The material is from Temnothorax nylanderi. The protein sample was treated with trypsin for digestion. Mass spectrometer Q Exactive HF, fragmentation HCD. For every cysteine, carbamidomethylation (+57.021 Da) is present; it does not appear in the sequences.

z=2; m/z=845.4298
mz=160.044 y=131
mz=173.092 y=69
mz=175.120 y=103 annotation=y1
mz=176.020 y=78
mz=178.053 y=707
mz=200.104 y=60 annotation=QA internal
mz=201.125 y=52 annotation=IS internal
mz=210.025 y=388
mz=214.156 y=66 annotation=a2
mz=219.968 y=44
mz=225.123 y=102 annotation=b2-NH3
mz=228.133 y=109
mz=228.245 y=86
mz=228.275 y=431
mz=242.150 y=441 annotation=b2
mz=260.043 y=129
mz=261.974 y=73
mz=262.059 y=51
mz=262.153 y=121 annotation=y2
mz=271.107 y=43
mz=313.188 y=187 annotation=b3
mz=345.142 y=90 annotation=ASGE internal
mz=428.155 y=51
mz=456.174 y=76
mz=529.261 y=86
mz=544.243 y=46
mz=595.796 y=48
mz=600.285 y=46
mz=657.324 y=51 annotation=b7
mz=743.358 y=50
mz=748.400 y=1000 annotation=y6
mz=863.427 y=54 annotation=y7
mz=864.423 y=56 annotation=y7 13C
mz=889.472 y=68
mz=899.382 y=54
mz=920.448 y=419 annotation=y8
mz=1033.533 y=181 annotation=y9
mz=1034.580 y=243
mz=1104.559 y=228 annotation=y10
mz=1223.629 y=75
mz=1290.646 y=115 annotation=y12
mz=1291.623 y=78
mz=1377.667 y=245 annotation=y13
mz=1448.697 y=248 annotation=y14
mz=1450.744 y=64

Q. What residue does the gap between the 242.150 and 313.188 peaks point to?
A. Subtraction gives 71.038, which matches the residue mass of alanine (A) (71.037).

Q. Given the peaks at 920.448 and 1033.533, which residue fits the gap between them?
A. Difference 113.085, in line with leucine or isoleucine (L/I) (residue mass 113.084).

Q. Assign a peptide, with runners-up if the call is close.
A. LQASGEAIGDPFEISR
Confidence: 99%

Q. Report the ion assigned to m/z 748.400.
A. m/z 748.400 is labelled y6, which refers to the last 6 residues (PFEISR), charge 1+.

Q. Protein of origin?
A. Aminopeptidase W07G4.4 (LOC112460275, A0A6J1QEA7, Temnothorax curvispinosus), residues 411 to 426 (other genes whose proteins hold it: 1).

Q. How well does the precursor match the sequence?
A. m/z calculated: 845.4258. Resulting error: +4.8 ppm.

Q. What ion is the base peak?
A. m/z 748.400 is y6: the last 6 residues (PFEISR), charge 1+.